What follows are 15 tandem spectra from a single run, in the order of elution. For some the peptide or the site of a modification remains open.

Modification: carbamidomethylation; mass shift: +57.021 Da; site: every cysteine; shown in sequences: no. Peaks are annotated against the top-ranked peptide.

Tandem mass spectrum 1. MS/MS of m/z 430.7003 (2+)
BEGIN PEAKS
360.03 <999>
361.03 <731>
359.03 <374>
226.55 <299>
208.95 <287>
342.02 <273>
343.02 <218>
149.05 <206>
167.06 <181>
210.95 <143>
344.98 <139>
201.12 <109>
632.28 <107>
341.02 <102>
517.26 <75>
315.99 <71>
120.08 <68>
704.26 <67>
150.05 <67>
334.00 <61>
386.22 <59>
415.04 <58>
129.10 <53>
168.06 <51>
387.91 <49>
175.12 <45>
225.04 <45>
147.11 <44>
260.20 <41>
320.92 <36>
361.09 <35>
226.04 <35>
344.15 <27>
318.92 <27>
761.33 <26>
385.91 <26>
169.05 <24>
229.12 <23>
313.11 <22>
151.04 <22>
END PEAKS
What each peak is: 175.12 y1, 386.22 y3, 517.26 y4, 632.28 y5, 761.33 y6, 229.12 b2, 344.15 b3, 201.12 a2
Leading candidate: VEDMPNR
ID confidence: highly likely

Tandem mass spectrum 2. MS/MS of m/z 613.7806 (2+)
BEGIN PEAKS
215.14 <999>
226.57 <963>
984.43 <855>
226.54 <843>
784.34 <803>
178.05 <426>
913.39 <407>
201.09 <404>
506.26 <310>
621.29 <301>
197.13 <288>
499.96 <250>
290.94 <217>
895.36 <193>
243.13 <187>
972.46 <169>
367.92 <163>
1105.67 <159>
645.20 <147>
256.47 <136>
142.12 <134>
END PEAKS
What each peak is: 506.26 y4, 621.29 y5, 784.34 y6, 913.39 y7, 984.43 y8, 243.13 b2, 215.14 a2, 201.09 internal-AE
Leading candidate: EIAEYDETTR
ID confidence: almost certain

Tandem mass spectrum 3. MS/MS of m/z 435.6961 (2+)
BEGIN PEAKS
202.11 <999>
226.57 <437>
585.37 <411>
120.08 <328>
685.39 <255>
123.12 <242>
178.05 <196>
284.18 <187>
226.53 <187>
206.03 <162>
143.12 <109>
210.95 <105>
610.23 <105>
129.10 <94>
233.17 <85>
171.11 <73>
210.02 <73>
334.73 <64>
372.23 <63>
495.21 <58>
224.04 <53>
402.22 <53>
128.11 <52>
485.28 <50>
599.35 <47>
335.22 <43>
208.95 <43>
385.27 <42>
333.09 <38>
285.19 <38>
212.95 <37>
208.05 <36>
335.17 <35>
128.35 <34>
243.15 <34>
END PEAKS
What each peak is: 335.17 y3, 495.21 y4, 610.23 y5, 129.10 y1-H2O, 243.15 b2-H2O, 233.17 a2, 120.08 imm(F)
Leading candidate: FIDCGMK
ID confidence: highly likely

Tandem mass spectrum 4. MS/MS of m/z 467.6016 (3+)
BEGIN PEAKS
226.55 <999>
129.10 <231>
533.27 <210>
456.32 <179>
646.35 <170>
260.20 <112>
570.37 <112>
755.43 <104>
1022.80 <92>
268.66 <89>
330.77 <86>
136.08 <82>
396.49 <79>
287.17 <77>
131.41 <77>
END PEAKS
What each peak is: 260.20 y2, 456.32 y4, 570.37 y5, 755.43 y7, 533.27 b5, 646.35 b6, 129.10 y1-H2O, 136.08 imm(Y)
Leading candidate: SGKPYIANNPVLK
ID confidence: highly likely

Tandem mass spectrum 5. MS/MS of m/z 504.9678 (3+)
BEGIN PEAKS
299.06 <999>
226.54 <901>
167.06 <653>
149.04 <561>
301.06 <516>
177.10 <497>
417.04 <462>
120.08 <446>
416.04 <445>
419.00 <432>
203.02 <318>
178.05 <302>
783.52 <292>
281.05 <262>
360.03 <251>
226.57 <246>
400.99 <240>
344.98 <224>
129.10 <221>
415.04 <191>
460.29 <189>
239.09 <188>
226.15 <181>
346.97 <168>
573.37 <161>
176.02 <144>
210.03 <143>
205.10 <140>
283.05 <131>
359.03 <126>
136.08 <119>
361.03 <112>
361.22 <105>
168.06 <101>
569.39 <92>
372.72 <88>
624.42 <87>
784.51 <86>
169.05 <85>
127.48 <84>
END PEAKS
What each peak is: 361.22 y3, 460.29 y4, 573.37 y5, 783.52 y7, 205.10 b2, 177.10 a2, 120.08 imm(F)
Leading candidate: GFGDPKKPLLVSVR
ID confidence: highly likely

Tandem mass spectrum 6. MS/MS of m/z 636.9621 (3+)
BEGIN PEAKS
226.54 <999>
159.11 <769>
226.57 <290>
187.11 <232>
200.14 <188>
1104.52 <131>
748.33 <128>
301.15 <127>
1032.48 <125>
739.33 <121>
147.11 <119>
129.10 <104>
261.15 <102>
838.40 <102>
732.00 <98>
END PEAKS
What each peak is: 147.11 y1, 261.15 y3, 739.33 y7, 838.40 y8, 1032.48 y10, 748.33 y14²⁺, 187.11 b2, 301.15 b3, 129.10 y1-H2O, 159.11 a2
Leading candidate: SVNIDNYAGHVEYGEGGK
ID confidence: highly likely

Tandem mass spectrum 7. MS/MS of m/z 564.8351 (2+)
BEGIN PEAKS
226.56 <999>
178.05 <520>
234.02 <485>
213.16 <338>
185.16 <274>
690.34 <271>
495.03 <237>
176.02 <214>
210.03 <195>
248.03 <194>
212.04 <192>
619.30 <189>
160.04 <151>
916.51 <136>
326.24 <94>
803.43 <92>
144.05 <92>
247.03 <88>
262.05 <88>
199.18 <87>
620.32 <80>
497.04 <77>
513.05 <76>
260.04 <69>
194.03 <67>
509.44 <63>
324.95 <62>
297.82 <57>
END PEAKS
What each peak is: 619.30 y7, 690.34 y8, 803.43 y9, 916.51 y10, 213.16 b2, 326.24 b3, 185.16 a2
Leading candidate: LVLIAGPSSSGK
ID confidence: highly likely

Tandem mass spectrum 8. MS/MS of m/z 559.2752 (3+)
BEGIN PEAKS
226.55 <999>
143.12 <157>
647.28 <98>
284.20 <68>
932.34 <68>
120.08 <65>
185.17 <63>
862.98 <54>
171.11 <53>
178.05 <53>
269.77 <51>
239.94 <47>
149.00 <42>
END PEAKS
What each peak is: 932.34 y7, 647.28 y10²⁺, 171.11 b2, 284.20 b3, 143.12 a2, 120.08 imm(F)
Leading candidate: GLLVTFIDNHDM(+15.99)ER
ID confidence: highly likely

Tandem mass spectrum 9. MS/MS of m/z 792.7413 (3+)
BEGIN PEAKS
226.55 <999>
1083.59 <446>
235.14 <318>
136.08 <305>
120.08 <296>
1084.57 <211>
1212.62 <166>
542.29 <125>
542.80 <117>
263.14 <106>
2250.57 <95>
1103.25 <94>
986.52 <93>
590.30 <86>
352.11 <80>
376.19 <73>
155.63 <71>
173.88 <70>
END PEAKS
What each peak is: 986.52 y8, 1083.59 y9, 542.29 y9²⁺, 1212.62 y10, 263.14 b2, 235.14 a2, 120.08 imm(F), 136.08 imm(Y)
Leading candidate: VYAAGLDVFEVEPPTDELRQK
ID confidence: about even

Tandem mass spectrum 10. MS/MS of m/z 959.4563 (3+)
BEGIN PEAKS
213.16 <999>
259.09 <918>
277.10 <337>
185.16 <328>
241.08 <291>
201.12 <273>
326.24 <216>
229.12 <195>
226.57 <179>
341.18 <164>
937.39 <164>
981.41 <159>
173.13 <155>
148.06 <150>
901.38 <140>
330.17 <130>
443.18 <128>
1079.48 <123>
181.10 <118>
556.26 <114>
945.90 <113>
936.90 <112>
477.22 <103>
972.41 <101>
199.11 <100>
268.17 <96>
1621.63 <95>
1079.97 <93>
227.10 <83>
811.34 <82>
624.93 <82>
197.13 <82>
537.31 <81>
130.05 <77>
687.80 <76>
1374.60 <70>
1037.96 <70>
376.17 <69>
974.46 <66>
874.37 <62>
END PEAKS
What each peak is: 148.06 y1, 277.10 y2, 376.17 y3, 477.22 y4, 213.16 b2, 326.24 b3, 130.05 y1-H2O, 259.09 y2-H2O, 185.16 a2, 173.13 internal-LS-CO, 181.10 internal-PT-H2O, 199.11 internal-PT, 201.12 internal-LS, 227.10 internal-PE, 229.12 internal-DL, 330.17 internal-TDL, 341.18 internal-PTAA, 443.18 internal-PETD, 556.26 internal-PETDL
Leading candidate: VLLPETDLSCAKDAADSCPTAAITVEE
ID confidence: about even

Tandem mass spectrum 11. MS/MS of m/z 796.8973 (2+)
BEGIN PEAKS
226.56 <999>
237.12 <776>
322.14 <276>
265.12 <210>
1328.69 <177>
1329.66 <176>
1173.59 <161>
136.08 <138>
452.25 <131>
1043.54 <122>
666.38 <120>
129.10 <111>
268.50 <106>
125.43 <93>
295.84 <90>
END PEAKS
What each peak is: 452.25 y4, 666.38 y6, 1043.54 y9, 1328.69 y12, 265.12 b2, 322.14 b3, 129.10 y1-H2O, 237.12 a2, 136.08 imm(Y)
Leading candidate: TYGVETFETLTGFK
ID confidence: highly likely

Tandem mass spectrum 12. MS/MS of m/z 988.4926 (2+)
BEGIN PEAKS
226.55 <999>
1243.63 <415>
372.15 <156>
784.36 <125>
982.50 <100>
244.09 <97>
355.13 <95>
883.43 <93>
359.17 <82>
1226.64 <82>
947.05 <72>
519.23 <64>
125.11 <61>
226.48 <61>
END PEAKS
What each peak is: 1243.63 y11, 244.09 b2, 372.15 b3, 519.23 b4, 355.13 b3-NH3
Leading candidate: DQQFTLPEGTWNVVVDK
ID confidence: highly likely

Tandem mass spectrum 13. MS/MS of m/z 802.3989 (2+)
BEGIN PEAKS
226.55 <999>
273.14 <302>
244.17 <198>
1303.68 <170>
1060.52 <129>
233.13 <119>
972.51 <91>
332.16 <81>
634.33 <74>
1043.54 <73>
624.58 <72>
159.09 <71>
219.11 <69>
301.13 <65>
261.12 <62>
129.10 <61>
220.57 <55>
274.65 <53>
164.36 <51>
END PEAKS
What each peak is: 244.17 y2, 972.51 y8, 1043.54 y9, 1303.68 y11, 301.13 b2, 129.10 y1-H2O, 273.14 a2, 332.16 internal-PYA, 159.09 imm(W)
Leading candidate: NWPYAWSLLNDPK
ID confidence: highly likely

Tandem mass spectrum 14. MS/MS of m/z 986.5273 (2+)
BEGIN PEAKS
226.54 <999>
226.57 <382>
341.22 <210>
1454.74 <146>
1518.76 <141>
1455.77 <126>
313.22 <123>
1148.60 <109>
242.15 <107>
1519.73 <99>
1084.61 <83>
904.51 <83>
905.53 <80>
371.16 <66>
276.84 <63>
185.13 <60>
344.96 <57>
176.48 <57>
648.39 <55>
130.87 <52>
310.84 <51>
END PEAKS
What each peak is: 904.51 y8, 1148.60 y10, 1518.76 y14, 185.13 b2, 242.15 b3, 341.22 b4, 313.22 y3-H2O, 1084.61 y10-CH4SO, 371.16 internal-PDGT
Leading candidate: AIGVLPDGTPM(+15.99)PSIFEIAK
ID confidence: highly likely

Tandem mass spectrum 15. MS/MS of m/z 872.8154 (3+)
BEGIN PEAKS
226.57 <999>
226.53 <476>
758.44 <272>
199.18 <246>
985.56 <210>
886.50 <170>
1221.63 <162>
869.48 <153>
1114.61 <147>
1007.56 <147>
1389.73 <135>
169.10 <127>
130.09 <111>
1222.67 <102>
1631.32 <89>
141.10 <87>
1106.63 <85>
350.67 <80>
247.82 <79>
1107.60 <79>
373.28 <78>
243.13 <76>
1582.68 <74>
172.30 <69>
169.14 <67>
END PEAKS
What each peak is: 373.28 y3, 758.44 y7, 886.50 y8, 985.56 y9, 1114.61 y10, 1007.56 b8, 1106.63 b9, 1221.63 b10, 1389.73 b12, 130.09 y1-NH3, 869.48 y8-NH3, 199.18 a2, 141.10 internal-PA-CO, 169.10 internal-PA, 243.13 internal-IE
Leading candidate: LIDFYKQVVDPAIEVQGDNVIIK
ID confidence: highly likely

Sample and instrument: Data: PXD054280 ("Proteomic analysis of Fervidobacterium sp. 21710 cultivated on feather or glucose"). Conditions of this sample: organism: Fervidobacterium sp; strain: DSM 21710; genome: CP126500. The enzyme used for digestion was trypsin. Measurements were performed with Orbitrap Exploris 480 as the instrument.